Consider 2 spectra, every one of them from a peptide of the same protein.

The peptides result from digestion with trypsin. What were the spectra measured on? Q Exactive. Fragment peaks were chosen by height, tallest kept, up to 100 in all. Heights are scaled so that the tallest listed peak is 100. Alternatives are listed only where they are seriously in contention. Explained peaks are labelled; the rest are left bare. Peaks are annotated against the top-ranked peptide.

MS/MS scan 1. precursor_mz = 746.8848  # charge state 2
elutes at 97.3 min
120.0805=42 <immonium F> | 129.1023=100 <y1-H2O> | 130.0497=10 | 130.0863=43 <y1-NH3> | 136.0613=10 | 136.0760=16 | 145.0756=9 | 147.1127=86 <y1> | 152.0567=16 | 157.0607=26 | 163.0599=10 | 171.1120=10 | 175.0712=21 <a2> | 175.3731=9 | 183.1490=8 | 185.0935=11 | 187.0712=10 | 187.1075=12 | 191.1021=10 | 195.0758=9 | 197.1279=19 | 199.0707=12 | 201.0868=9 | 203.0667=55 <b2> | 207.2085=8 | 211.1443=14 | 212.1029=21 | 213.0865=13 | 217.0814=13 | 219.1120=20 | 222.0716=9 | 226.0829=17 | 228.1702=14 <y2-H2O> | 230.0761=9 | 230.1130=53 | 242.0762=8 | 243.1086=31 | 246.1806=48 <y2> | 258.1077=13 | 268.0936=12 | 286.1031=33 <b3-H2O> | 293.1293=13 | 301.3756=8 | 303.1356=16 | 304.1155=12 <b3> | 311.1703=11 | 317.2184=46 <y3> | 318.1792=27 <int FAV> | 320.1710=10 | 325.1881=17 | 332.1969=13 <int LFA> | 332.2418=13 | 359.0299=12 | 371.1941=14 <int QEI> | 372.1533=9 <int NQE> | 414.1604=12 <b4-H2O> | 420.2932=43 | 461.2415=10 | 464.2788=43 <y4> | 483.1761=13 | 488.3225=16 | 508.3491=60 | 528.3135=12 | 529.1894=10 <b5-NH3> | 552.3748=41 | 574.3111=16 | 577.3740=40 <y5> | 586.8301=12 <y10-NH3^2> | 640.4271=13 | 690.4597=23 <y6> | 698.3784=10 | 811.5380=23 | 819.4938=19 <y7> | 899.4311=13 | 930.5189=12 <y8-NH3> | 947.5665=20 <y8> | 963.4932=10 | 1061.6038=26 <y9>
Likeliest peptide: SDTQNQEILFAVK, probability 99%

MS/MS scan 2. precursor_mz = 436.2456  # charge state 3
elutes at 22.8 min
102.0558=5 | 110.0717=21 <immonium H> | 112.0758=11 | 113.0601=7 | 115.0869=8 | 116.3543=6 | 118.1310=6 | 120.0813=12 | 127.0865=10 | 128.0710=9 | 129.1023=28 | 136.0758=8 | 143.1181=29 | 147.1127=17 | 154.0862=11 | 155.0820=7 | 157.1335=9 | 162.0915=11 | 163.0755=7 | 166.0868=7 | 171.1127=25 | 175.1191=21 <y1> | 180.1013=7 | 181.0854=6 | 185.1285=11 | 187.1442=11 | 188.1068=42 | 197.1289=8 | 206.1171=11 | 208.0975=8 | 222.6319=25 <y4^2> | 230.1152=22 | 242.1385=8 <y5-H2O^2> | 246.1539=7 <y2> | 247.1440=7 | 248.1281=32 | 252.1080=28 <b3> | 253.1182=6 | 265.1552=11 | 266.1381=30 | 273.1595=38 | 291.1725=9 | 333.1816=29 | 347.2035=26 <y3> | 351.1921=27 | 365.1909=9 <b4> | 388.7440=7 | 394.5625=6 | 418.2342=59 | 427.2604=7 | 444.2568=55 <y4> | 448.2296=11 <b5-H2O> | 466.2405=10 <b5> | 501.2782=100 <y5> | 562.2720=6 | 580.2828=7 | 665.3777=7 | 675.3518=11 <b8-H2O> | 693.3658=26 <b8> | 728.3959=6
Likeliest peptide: GGHLTIGGLGPTAR, probability 99%

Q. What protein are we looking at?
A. Glucooligosaccharide oxidase, putative (AFUA_6G14340, Q4WL94, Aspergillus fumigatus).

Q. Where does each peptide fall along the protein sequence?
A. GGHLTIGGLGPTAR (149-162), SDTQNQEILFAVK (187-199).

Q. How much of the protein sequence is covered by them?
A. Sequence coverage: 27/476 residues, 6%.